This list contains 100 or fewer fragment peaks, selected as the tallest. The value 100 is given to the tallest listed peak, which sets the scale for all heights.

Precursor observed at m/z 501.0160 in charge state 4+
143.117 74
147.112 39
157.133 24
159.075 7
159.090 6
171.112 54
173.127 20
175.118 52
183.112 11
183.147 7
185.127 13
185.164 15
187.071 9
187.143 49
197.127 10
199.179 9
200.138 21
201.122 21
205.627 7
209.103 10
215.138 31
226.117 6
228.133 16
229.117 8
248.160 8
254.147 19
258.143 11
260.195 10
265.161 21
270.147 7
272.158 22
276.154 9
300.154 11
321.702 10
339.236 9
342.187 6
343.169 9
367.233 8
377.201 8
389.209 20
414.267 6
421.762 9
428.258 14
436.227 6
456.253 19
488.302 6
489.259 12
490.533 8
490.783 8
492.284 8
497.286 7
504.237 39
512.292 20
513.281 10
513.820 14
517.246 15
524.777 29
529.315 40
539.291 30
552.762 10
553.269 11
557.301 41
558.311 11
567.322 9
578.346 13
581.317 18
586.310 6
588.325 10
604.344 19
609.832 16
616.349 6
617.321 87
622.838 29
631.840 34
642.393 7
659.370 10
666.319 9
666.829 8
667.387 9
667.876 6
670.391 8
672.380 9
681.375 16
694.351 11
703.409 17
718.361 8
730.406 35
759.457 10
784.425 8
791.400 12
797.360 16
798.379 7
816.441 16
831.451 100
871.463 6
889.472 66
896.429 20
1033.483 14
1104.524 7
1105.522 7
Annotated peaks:
147.11 → y(1) +K
276.15 → y(2) +E
377.20 → y(3) +T
797.36 → y(6) +EYQ
896.43 → y(7) +V
1033.48 → y(8) +H
517.25 → y(8) 2+
1104.52 → y(9) +A
552.76 → y(9) 2+
343.17 → b(3) +ERG
456.25 → b(4) +I
557.30 → b(5) +T
670.39 → b(6) +I
784.43 → b(7) +N
258.14 → y(2)-H2O
539.29 → b(5)-H2O
270.15 → b(5)-H2O 2+
428.26 → a(4)
553.27 → y(9) 2+ iso1
1105.52 → y(9) iso1
Candidate: ERGITINIAHVEYQTEK - 99%
Modified residues: none; Molecular formula: C87H141N25O29; Bonds covered: 12 of 16; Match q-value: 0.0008; Order not fixed by the main ion series: E1-G3, E12-Q14

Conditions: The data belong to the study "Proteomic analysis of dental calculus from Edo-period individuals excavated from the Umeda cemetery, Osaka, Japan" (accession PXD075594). Protease for the digest: trypsin. Acquisition: HCD on Q Exactive Plus.